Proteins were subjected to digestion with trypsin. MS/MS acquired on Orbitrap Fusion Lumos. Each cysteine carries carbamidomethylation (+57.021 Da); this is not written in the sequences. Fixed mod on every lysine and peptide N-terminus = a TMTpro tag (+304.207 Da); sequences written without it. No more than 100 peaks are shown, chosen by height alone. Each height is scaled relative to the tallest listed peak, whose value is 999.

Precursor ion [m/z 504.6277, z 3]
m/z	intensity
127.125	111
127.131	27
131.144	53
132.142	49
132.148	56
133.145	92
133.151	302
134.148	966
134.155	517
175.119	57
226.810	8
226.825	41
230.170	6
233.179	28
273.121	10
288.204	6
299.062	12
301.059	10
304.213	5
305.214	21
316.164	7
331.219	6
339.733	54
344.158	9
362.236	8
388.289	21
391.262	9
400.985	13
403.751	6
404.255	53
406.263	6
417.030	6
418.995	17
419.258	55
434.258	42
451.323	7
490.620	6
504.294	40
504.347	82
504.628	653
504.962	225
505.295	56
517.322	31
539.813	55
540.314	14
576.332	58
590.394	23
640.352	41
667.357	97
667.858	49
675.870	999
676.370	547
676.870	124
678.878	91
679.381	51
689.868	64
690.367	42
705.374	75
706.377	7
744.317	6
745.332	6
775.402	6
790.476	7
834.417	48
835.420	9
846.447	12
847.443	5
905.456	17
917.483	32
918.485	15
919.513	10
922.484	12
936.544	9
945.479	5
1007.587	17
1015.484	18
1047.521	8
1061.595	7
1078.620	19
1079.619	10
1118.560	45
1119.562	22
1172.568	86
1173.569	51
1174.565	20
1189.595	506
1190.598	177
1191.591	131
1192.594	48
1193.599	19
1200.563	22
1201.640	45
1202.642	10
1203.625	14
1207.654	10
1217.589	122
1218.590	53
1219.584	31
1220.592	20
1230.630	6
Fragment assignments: 127.13 = tag reporter; 127.13 = tag reporter; 131.14 = tag reporter; 132.14 = tag reporter; 132.15 = tag reporter; 133.15 = tag reporter; 133.15 = tag reporter; 134.15 = tag reporter; 134.16 = tag reporter; 175.12 = y1+; 304.21 = y2++; 305.21 = cleaved tag; 331.22 = y3-NH3++; 339.73 = y3++; 404.26 = y4++; 406.26 = a1+; 434.26 = b1+; 504.63 = p+++; 504.96 = p+++ isotope; 505.30 = p+++ 2nd isotope; 539.81 = y7++; 540.31 = y7++ isotope; 576.33 = b3+; 590.39 = y2-NH3+; 705.37 = b4+; 706.38 = b4+ isotope; 790.48 = y4-NH3+; 834.42 = b5+; 835.42 = b5+ isotope; 905.46 = b6+; 919.51 = y5-NH3+; 936.54 = y5+; 1007.59 = y6+; 1061.60 = y7-NH3+; 1078.62 = y7+; 1079.62 = y7+ isotope
Top hit: EAAEQ(deam)AKR - confident
Formula: C52[13C]14H112N14[15N]4O21
Theoretical neutral mass: 1510.8601 Da
Error: +0.8 ppm
Intensity explained: 48%
Cleavages seen: 7 of 7
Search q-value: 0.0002
Observed mass: 1510.861 Da